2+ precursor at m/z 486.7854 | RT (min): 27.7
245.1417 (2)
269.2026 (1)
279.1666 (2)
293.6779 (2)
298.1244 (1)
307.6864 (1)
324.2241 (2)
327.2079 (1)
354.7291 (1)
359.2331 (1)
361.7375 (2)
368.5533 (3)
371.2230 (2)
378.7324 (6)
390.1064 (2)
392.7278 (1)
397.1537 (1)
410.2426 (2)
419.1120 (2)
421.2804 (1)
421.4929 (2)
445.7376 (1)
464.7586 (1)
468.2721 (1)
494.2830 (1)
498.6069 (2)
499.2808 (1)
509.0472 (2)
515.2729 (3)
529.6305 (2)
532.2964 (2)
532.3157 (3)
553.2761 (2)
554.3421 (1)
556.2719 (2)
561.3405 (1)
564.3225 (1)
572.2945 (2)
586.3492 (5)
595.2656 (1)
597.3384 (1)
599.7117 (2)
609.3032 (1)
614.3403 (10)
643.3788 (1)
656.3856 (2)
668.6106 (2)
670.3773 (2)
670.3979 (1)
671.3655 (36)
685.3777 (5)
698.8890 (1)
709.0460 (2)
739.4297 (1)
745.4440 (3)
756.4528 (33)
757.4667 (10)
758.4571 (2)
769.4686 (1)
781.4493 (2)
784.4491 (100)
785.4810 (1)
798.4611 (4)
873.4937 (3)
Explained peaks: {"359.2331": "y4", "392.7278": "b7^2", "515.2729": "b4", "586.3492": "a5", "614.3403": "b5", "671.3655": "b6", "745.4440": "y7", "756.4528": "a7", "784.4491": "b7", "873.4937": "y8"}
Assignment: VQRMVGLLG (0.99)
PTMs: none; Mass error: -2.4 ppm; Intensity explained: 66%; Cleavages seen: 6 of 8; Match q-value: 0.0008; From protein: Glycine N-acyltransferase-like protein Keg1 (Keg1, Q9DCY0); Species: Mus musculus; Neutral mass: 971.556 Da; Order taken from the database: R3-M4, L8-G9

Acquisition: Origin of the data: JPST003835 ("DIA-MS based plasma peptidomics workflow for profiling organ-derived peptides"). Sampled organism(s): Mus musculus. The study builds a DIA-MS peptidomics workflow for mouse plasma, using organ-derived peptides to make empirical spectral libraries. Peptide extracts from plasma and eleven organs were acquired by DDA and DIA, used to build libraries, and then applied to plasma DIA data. Conditions of this sample: material: liver; extract: endogenous peptide extract. Protease treatment was omitted before the peptides were measured. The measurements were made on timsTOF HT.